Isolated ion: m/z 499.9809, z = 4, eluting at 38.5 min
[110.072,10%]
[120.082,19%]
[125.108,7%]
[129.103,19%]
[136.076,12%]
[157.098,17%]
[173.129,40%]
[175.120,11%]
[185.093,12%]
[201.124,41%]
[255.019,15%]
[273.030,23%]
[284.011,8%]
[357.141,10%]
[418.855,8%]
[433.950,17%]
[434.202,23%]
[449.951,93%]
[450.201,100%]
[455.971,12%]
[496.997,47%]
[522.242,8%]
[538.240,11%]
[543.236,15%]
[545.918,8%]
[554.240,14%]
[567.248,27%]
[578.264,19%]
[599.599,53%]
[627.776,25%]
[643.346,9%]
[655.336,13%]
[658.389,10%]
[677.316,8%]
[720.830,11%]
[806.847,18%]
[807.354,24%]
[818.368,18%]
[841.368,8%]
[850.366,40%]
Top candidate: LSPSGDSVFHEEMM[Oxidation]KMR
Confidence in the match: 45%
Other possibilities: LSPSGDSVFHEEM[Oxidation]MKMR - 30%; LSPSGDSVFHEEMMKM[Oxidation]R - 25%
The site of the modification is ambiguous.
Protein: Tubby-related protein 3 (TULP3, O75386)
Neutral mass: 1995.894 Da
Annotation (first sequence):
110.07  Imm-H
120.08  Imm-F
173.13  a2
175.12  y1
201.12  b2
357.14  internal PSGD
418.86  y9+++
449.95  y15++++
450.20  y15++++ isotope
522.24  y8-CH4SO++
538.24  y13+++
554.24  y8++
567.25  y14+++
599.60  y15+++
627.78  y9++
677.32  y10++
720.83  y11++
806.85  y13++
807.35  y13++ isotope
818.37  y14-CH4SO++
841.37  y6
850.37  y14++

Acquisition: Organism: Homo sapiens. The digestion used trypsin. For these spectra the fragmentation method was HCD.